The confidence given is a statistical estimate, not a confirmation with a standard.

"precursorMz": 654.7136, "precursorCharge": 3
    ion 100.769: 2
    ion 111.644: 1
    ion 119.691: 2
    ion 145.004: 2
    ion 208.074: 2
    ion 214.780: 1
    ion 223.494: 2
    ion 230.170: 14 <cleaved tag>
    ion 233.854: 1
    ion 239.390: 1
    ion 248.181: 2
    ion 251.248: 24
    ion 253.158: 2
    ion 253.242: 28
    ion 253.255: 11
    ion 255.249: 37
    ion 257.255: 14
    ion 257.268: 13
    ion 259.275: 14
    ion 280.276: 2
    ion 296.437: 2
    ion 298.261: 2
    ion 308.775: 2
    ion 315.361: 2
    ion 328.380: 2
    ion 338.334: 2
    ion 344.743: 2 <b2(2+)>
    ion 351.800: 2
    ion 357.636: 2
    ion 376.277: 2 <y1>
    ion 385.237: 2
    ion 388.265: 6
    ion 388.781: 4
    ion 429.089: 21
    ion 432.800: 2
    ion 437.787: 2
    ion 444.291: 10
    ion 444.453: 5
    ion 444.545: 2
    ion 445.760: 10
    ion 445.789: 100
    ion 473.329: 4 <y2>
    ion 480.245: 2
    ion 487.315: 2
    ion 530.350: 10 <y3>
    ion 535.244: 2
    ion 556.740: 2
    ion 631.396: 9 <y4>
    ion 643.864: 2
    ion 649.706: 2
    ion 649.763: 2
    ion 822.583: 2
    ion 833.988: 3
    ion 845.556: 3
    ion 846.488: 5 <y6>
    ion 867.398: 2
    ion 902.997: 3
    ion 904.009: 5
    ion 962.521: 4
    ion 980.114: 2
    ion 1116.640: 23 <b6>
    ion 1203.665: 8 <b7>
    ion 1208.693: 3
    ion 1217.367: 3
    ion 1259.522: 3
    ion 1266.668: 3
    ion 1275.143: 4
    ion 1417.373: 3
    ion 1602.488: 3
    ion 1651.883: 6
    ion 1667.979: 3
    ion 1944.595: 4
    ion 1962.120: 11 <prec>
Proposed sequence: (+229.16)-TK(+229.16)GQQDSQTGPK(+229.16) (prob. 0.90)
PTMs: a TMT 6/10/11-plex tag on the N-terminus, a TMT 6/10/11-plex tag on K2 and a TMT 6/10/11-plex tag on K12; Chemical formula: C75[13C]12H147N20[15N]3O27; Theoretical neutral mass: 1961.1150 Da; Precursor error: +2.0 ppm; Source protein: NOP2 nucleolar protein homolog (yeast) (A0A3Q2DKW4); Location: 675-686; Stretches of unproven order: T1-K2, G3-D6

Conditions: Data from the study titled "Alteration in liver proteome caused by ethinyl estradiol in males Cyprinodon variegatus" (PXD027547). Material from Cyprinodon variegatus was analysed. Sample conditions: run type: fraction series; material: liver; sex: male; TMT mix: 5 ethinyl estradiol 100 ng/L pools and 5 solvent control (DMSO) pools; time: 7 days exposure. The proteins had been digested by trypsin. Spectra were acquired on LTQ Orbitrap Elite.